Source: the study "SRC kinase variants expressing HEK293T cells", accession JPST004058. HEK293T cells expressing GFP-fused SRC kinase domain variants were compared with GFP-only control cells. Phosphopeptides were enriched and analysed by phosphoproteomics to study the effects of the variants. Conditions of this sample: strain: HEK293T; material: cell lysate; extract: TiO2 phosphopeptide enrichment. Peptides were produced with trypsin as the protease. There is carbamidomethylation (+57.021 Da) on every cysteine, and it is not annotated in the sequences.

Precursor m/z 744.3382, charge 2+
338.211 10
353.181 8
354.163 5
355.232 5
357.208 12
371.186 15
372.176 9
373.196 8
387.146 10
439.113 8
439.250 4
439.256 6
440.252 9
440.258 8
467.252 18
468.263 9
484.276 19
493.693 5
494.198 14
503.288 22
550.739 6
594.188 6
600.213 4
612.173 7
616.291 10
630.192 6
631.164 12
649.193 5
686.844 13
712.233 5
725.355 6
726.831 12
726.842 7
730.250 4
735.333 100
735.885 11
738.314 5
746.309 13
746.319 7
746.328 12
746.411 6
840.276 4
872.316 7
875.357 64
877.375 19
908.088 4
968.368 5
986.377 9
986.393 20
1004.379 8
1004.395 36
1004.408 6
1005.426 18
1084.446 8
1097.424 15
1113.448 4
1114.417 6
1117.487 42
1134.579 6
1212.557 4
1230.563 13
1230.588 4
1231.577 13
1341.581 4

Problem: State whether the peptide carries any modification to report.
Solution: Yes. On the peptide: phosphorylation on Y7.

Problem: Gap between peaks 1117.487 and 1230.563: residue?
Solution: The spacing of 113.076 matches leucine or isoleucine (L/I), whose residue mass is 113.084.

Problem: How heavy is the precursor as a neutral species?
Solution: M = (m/z − 1.00728) × 2 = 1486.662 Da.

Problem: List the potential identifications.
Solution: QELLEEY[Phospho]EQVK (confident, 99%)

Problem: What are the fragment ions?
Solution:
| m/z | ion |
|---|---|
| 353.181 | b3-H2O+ |
| 354.163 | b3-NH3+ |
| 357.208 | y3-NH3+ |
| 371.186 | b3+ |
| 372.176 | int(LEE) |
| 467.252 | b4-NH3+ |
| 484.276 | b4+ |
| 493.693 | y7-H2O++ |
| 494.198 | y7-NH3++ |
| 503.288 | y4+ |
| 550.739 | y8-NH3++ |
| 631.164 | int(EEY[Phospho]E) |
| 735.333 | prec-H2O++ |
| 746.309 | y5+ |
| 875.357 | y6+ |
| 968.368 | b7-NH3+ |
| 986.393 | y7-H2O+ |
| 1004.395 | y7+ |
| 1097.424 | b8-NH3+ |
| 1114.417 | b8+ |
| 1117.487 | y8+ |
| 1212.557 | y9-H2O+ |
| 1230.563 | y9+ |
| 1231.577 | y9+ iso1 |
| 1341.581 | b10+ |

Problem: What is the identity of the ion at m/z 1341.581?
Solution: m/z 1341.581 is labelled b10+, which refers to the first 10 residues (QELLEEYEQV), charge 1+.